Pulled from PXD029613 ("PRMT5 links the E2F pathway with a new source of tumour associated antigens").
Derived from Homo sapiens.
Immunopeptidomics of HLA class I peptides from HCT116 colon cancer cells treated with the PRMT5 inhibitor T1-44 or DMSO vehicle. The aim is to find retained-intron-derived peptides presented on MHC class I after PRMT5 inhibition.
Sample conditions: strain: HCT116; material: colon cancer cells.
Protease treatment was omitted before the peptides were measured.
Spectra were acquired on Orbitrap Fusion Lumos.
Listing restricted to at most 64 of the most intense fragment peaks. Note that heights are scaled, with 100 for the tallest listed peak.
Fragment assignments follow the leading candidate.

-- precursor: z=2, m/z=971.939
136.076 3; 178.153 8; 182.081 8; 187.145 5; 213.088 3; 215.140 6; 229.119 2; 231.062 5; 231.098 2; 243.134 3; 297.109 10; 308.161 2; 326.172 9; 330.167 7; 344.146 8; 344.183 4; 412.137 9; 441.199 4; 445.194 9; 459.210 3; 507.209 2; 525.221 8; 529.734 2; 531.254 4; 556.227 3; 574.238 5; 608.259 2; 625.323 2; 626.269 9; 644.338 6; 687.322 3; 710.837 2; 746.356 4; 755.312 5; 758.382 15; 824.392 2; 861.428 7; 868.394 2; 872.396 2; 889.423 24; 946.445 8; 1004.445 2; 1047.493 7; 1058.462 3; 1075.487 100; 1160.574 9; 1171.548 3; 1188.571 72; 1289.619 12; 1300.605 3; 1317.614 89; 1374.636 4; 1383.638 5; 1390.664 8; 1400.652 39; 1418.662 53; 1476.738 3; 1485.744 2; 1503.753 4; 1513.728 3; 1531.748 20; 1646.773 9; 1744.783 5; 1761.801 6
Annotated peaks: 136.08 imm(Y), 182.08 y1, 187.15 TL-CO internal, 213.09 ET-H2O internal, 215.14 TL internal, 229.12 LD internal, 231.06 DD internal, 231.10 ET internal, 243.13 EI internal, 297.11 y2, 326.17 IET-H2O internal, 330.17 TLD internal, 344.15 LDD internal, 344.18 IET internal, 412.14 y3, 445.19 TLDD internal, 459.21 ETLD internal, 507.21 y4-H2O, 525.22 y4, 529.73 b10-NH3++, 531.25 b5, 608.26 y5-H2O, 626.27 y5, 644.34 b6, 755.31 y6, 758.38 b7, 861.43 a8, 868.39 y7, 872.40 b8-NH3, 889.42 b8, 946.45 b9, 1047.49 a10, 1058.46 b10-NH3, 1075.49 b10, 1160.57 a11, 1171.55 b11-NH3, 1188.57 b11, 1289.62 a12, 1317.61 b12, 1390.66 a13, 1400.65 b13-H2O, 1418.66 b13, 1503.75 a14, 1513.73 b14-H2O, 1531.75 b14, 1646.77 b15, 1744.78 b16-NH3, 1761.80 b16
Peptide call: ASSERLNMGEIETLDDY
Confidence in the match: confident, 99%
Mods: none
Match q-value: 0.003
Organism: Homo sapiens
Neutral mass: 1941.863 Da
Order not shown by the fragments: A1-R5